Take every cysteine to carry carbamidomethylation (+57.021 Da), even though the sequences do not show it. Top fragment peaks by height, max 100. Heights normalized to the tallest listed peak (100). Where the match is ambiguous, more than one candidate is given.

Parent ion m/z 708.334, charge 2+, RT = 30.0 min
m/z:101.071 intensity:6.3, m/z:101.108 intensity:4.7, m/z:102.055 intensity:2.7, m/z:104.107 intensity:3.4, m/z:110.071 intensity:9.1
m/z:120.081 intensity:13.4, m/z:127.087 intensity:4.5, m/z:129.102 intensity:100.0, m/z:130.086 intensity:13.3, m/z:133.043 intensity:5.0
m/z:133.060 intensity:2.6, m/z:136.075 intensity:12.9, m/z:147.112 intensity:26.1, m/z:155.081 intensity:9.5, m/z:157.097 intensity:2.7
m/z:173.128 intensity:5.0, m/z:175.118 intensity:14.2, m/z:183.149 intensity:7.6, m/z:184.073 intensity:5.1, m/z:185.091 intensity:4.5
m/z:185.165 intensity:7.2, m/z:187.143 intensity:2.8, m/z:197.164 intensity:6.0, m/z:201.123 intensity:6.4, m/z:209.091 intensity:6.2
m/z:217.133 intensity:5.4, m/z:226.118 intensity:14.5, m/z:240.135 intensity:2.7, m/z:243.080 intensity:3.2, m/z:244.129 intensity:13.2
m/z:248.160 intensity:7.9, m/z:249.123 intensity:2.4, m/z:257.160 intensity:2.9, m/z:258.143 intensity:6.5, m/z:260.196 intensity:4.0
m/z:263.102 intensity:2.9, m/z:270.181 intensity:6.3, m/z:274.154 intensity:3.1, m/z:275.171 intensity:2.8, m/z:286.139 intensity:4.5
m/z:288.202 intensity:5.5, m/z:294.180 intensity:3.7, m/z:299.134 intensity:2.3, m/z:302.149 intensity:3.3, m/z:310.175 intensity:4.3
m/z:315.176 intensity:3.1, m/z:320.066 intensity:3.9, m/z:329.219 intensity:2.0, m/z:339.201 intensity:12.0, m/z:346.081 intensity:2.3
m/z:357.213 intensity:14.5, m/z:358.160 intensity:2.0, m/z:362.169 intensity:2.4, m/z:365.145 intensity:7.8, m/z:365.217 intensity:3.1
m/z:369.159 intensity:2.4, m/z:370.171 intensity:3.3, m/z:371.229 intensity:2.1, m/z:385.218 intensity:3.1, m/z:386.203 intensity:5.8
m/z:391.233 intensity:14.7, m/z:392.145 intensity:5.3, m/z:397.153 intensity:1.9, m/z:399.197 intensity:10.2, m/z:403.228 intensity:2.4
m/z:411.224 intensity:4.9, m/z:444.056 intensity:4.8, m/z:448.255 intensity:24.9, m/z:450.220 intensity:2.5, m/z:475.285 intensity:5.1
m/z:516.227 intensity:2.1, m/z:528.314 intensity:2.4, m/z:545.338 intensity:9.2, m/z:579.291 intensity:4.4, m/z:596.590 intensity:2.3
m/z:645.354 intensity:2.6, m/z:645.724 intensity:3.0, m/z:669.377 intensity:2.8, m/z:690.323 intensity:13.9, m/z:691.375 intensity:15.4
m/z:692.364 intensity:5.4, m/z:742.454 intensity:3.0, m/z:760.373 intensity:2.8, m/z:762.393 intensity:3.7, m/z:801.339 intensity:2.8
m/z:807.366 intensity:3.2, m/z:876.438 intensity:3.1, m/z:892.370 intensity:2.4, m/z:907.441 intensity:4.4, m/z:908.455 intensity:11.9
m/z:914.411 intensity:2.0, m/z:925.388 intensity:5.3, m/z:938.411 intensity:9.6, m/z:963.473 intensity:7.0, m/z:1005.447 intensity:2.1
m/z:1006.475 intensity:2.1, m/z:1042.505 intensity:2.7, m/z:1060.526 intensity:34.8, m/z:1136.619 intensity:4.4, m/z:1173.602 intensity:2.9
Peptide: KICTDCNIYTK (90%)
Modifications: only the fixed ones
Matched intensity: 26%
Cleavages seen: 4 of 10
From protein: P25 alpha-related (G4LUA3)
Protein positions: 29-39
Precursor neutral mass: 1414.653 Da
Matched peaks:
| m/z | ion |
|---|---|
| 147.112 | y1+ |
| 248.160 | y2+ |
| 411.224 | y3+ |
| 892.370 | b7+ |
| 1005.447 | b8+ |
| 129.102 | y1-H2O+ |
| 130.086 | y1-NH3+ |
| 101.108 | a1+ |
| 133.043 | Imm-C(cam) |
| 136.075 | Imm-Y |
Probably mixed in: DKLPSNASESQLK [z=2] - b2+ 244.129, y2+ 260.196, b3+ 357.213, y4+ 475.285, y7+ 762.393, y8+ 876.438, y9+ 963.473, y10+ 1060.526, y11+ 1173.602

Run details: Species: Schistosoma mansoni. Experimental condition: material: male head; time: adult, 45 days after mouse infection; sex: male. enzyme=trypsin.